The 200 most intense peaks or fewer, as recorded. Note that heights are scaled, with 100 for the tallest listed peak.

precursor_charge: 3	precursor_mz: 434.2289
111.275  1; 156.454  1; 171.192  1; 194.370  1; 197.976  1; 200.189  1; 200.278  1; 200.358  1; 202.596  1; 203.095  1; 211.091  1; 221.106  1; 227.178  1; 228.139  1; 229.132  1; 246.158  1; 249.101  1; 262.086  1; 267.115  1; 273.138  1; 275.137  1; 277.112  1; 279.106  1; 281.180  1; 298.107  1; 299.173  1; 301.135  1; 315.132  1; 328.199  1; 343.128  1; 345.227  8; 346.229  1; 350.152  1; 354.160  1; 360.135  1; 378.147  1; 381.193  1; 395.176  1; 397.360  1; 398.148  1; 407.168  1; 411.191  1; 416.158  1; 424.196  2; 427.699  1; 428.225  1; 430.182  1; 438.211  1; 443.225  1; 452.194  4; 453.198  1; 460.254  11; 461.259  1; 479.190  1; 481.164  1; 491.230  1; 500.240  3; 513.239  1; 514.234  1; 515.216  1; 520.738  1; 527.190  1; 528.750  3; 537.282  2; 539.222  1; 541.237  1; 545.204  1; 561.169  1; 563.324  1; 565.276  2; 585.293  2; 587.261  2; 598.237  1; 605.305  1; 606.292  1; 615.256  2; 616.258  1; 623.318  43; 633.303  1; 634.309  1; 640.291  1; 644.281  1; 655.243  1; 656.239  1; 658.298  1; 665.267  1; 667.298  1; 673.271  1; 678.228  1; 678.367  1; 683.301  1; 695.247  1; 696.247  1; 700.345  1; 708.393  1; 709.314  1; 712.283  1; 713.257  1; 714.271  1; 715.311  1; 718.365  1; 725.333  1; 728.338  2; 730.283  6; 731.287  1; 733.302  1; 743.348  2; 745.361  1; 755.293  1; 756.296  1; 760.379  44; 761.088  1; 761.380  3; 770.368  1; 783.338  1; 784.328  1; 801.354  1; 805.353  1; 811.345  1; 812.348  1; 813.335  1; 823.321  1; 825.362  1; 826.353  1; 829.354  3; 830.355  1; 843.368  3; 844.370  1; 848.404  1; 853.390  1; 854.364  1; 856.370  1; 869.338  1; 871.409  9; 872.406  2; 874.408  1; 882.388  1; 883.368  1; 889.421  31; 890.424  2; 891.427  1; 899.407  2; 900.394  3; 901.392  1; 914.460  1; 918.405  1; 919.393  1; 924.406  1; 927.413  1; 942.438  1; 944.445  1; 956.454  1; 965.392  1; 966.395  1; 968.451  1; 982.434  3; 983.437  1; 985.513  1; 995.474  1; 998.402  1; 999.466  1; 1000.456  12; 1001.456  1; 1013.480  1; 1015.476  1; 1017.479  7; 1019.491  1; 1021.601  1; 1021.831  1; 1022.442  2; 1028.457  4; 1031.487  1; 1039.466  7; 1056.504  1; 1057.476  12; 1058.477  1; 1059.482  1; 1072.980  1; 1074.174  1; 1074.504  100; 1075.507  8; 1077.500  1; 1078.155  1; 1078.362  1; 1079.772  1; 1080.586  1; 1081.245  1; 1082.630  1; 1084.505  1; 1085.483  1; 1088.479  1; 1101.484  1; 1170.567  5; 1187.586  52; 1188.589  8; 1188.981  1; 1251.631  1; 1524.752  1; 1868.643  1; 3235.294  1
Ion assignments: 227.178 is b2, 229.132 is y2-NH3, 246.158 is y2, 299.173 is int(IGQ), 315.132 is int(GQE), 328.199 is y3-NH3, 345.227 is y3, 346.229 is y3 isotope, 416.158 is int(HYD), 428.225 is prec-H2O+++, 443.225 is y4-NH3, 452.194 is int(GQEH), 453.198 is int(GQEH) isotope, 460.254 is y4, 461.259 is y4 isotope, 500.240 is y8-H2O++, 528.750 is y9-H2O++, 545.204 is int(EHYD), 585.293 is y10-H2O++, 605.305 is y5-H2O, 606.292 is y5-NH3, 623.318 is y5, 678.367 is b6, 743.348 is y6-NH3, 760.379 is y6, 761.380 is y6 isotope, 871.409 is y7-H2O, 872.406 is y7-H2O isotope, 889.421 is y7, 890.424 is y7 isotope, 891.427 is y7 2nd isotope, 956.454 is b8, 999.466 is y8-H2O, 1000.456 is y8-NH3, 1001.456 is y8-NH3 isotope, 1017.479 is y8, 1057.476 is y9-NH3, 1058.477 is y9-NH3 isotope, 1059.482 is y9-NH3 2nd isotope, 1074.504 is y9, 1075.507 is y9 isotope, 1170.567 is y10-NH3, 1187.586 is y10, 1188.589 is y10 isotope
Interpretation: IIGQEHYDVAR
Confidence: 0.99
Molecular formula: C57H89N17O18; Theoretical neutral mass: 1299.6571 Da; Backbone bonds with an ion: 9 of 10; Observed mass: 1299.665 Da

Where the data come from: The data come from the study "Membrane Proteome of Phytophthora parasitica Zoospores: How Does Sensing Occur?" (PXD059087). The sample was taken from Phytophthora nicotianae. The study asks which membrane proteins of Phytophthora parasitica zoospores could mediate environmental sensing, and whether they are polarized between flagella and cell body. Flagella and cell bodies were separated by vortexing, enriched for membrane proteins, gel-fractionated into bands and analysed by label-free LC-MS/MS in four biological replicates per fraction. The sample: material: zoospore flagella membrane fraction; time: zoospore stage; medium: V8 liquid medium, then 2% water agar for 7 days, zoospores released in water; extract: membrane-enriched (Mem-PER), SDS-PAGE gel band in-gel tryptic digest. Digestion: trypsin. The instrument in this experiment was timsTOF Pro.